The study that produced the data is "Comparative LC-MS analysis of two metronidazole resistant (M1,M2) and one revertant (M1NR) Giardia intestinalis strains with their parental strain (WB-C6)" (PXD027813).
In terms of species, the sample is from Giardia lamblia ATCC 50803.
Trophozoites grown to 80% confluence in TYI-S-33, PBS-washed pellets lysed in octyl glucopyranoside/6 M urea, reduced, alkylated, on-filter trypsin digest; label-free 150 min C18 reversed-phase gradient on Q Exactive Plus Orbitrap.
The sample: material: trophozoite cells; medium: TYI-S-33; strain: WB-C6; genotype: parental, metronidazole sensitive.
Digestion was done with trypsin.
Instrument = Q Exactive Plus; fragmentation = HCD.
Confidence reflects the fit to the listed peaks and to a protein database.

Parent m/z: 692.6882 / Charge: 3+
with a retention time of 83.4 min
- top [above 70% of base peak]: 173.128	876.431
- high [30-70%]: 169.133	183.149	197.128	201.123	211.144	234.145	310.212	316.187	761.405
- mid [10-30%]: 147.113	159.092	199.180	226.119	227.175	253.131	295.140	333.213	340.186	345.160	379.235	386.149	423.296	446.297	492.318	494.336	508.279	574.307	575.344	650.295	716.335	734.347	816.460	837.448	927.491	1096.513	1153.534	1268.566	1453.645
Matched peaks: 147.113 y1, 169.133 internal-PV-CO, 173.128 a2, 183.149 internal-IP-CO, 197.128 internal-PV, 199.180 internal-II-CO, 201.123 b2, 211.144 internal-IP, 227.175 internal-II, 234.145 y2, 310.212 internal-IPV, 316.187 y3-NH3, 333.213 y3, 379.235 b4-H2O, 423.296 internal-IPVI, 446.297 y4, 492.318 b5-H2O, 494.336 internal-PVIIA, 575.344 y5, 761.405 y7, 876.431 y8, 1096.513 y10, 1153.534 y11, 1268.566 y12, 1453.645 y14
Best candidate: SIPVIIANN[Deamidated]GGYDGEELVSK
How sure: highly likely
Could also be: SIPVIIAN[Deamidated]NGGYDGEELVSK (less likely)
Same sequence; the site is what is uncertain.
Modifications: deamidation on N9 | Share of listed intensity explained: 78% | Protein: CCT-beta (GL50803_0011397, A8BH31) | Residues: 441-460 | Precursor neutral mass: 2075.043 Da | Residues the ladder does not order: S1-I2, P3-I6, A7-N8, G11-Y12, G14-E15